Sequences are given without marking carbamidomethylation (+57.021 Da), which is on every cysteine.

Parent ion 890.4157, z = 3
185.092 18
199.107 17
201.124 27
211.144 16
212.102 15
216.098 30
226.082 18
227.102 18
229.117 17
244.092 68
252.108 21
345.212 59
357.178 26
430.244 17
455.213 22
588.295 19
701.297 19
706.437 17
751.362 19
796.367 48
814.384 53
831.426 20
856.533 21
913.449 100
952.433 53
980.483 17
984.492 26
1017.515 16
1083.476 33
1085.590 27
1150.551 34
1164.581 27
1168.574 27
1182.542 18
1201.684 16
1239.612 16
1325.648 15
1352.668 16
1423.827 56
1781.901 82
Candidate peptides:
1. NHSFQSLVATTAETVMSNYNEPTK - fairly confident, 90%
Mods: none | Matched intensity: 60% | Backbone bonds with an ion: 11 of 23 | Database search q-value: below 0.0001 | Source protein: Elongation factor Ts, mitochondrial (G4V8Y1) | Residues: 113-136 | Organism: Schistosoma mansoni | Precursor neutral mass: 2668.225 Da | Residues the ladder does not order: N1-H2, S3-S6, T10-T14, S17-N18, N20-E21, P22-K24
Ion assignments: 345.212 y3 +PTK | 588.295 y5 +NE | 751.362 y6 +Y | 952.433 y8 +SN | 1083.476 y9 +M | 1182.542 y10 +V | 252.108 b2 +NH | 701.297 b6 | 814.384 b7 +L | 913.449 b8 +V | 984.492 b9 +A | 229.117 y4-17^2 | 796.367 b7-18 | 1168.574 b11-18 | 1239.612 b12-18 | 199.107 int(PT) | 201.124 int(SL) | 216.098 int(QS) | 226.082 int(NE-18) | 227.102 int(EP) | 244.092 int(NE)

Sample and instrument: The sample comes from Schistosoma mansoni. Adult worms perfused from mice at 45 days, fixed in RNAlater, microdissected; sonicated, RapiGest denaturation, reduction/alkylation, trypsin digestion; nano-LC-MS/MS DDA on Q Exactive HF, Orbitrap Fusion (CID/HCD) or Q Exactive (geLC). Experimental condition: material: male head; time: adult, 45 days after mouse infection; sex: male. The proteins underwent trypsin digestion.